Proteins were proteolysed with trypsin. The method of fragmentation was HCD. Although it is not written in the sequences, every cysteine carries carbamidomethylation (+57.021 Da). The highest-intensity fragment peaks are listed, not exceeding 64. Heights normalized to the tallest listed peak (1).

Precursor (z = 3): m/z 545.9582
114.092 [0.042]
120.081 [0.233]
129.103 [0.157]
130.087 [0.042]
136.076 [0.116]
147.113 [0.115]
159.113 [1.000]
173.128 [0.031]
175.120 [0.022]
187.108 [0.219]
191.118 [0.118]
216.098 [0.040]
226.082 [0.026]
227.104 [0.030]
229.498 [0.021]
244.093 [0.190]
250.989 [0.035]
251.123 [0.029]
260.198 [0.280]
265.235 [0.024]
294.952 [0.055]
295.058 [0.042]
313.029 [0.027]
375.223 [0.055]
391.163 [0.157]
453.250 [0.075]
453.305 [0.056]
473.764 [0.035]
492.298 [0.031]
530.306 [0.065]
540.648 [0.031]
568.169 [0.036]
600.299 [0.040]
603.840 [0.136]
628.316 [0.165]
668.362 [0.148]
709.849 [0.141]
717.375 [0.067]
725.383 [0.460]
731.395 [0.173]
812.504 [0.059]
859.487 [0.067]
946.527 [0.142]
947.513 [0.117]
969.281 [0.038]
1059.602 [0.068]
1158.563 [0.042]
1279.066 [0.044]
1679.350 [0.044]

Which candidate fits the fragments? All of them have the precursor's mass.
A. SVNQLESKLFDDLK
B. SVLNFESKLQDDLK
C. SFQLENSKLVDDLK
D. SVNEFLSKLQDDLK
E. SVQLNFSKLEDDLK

D

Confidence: firm, 99%
Interpreted peaks:
y1: 147.113
y2: 260.198
y3: 375.223
y6: 731.395
y7: 859.487
y8: 946.527
y8²⁺: 473.764
y9: 1059.602
y9²⁺: 530.306
y10²⁺: 603.840
y11²⁺: 668.362
y12²⁺: 725.383
b2: 187.108
y1-H2O: 129.103
y1-NH3: 130.087
y5-H2O: 600.299
a2: 159.113
int(NE-CO): 216.098
int(NE-H2O): 226.082
int(NE): 244.093
int(NEF): 391.163
imm F: 120.081